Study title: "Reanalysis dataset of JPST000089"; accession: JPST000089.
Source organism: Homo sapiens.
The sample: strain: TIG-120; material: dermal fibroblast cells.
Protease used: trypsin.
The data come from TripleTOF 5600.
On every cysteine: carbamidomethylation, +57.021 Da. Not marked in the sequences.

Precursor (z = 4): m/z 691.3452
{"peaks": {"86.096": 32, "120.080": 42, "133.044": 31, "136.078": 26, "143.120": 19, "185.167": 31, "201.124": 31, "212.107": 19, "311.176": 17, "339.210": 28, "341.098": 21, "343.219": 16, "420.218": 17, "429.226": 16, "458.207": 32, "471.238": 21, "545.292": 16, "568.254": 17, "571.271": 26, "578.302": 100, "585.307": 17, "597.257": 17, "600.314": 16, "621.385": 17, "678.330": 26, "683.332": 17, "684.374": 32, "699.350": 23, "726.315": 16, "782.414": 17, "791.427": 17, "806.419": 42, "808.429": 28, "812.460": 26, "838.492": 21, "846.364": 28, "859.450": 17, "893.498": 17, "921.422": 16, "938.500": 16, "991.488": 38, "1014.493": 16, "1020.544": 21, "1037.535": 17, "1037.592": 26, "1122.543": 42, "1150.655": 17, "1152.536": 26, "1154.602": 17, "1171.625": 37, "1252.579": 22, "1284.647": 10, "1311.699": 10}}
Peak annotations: 578.302: y6; 806.419: y8; 991.488: y11; 1252.579: y13; 683.332: y14^2; 571.271: b5; 812.460: b7; 1150.655: b11; 699.350: b13^2; 201.124: y2-NH3; 859.450: y9-H2O; 1020.544: b10-NH3; 185.167: a2; 86.096: imm. L/I; 133.044: imm. C(cam)
ID: VLEDNKLPGAICSLTCGGADIGTAMAK
Confidence in the match: 90%
Modifications: only the fixed ones; Formula: C115H196N32O40S3; Calculated monoisotopic mass: 2761.3449 Da; Mass error: +2.5 ppm; Explained intensity: 37%; Cleavages seen: 8 of 26; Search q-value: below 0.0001; Protein: Alpha-aminoadipic semialdehyde dehydrogenase (ALDH7A1, P49419); Species: Homo sapiens; Neutral mass: 2761.352 Da; Order taken from the database: V1-N5, K6-L7, P8-I11, C12-S13, T15-C16, G17-A19, D20-I21, G22-K27